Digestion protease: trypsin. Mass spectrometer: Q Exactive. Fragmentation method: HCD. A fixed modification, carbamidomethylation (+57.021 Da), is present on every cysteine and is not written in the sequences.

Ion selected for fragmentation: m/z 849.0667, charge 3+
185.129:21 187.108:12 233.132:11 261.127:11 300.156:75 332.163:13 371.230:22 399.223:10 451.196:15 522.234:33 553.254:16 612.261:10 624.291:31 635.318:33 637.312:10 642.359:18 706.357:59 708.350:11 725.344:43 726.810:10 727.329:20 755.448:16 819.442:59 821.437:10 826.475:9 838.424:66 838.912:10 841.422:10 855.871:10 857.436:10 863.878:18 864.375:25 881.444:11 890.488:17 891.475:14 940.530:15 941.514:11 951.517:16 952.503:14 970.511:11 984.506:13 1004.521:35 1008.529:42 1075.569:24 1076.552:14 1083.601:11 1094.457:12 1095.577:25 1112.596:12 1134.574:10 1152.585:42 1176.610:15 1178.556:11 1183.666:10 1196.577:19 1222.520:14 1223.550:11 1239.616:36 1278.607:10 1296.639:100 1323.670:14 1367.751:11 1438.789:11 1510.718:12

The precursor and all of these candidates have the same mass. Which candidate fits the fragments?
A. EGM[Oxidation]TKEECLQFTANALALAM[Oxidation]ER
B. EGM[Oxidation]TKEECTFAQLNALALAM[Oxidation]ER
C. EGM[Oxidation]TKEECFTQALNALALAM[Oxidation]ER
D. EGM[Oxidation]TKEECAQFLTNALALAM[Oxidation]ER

A (EGM[Oxidation]TKEECLQFTANALALAM[Oxidation]ER).

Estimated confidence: very strong, 99%
Labelled peaks: 332.163: LAM[Oxidation] internal, 451.196: y3, 522.234: y4, 635.318: y5, 642.359: y6-CH4SO, 706.357: y6, 726.810: b12-H2O^2, 755.448: y7-CH4SO, 819.442: y7, 826.475: y8-CH4SO, 863.878: b15^2, 864.375: b15^2 M+1, 890.488: y8, 940.530: y9-CH4SO, 1004.521: y9, 1075.569: y10, 1094.457: b9, 1176.610: y11, 1222.520: b10, 1323.670: y12
Probable second peptide in the scan: ALDVGSGSGILTACFAR, charge 2, m/z 847.93; its peaks: 185.129: b2, 300.156: b3, 399.223: b4, 553.254: y4, 624.291: y5, 725.344: y6, 838.424: y7, 857.436: b10, 951.517: y8, 1008.529: y9, 1152.585: y11, 1239.616: y12, 1296.639: y13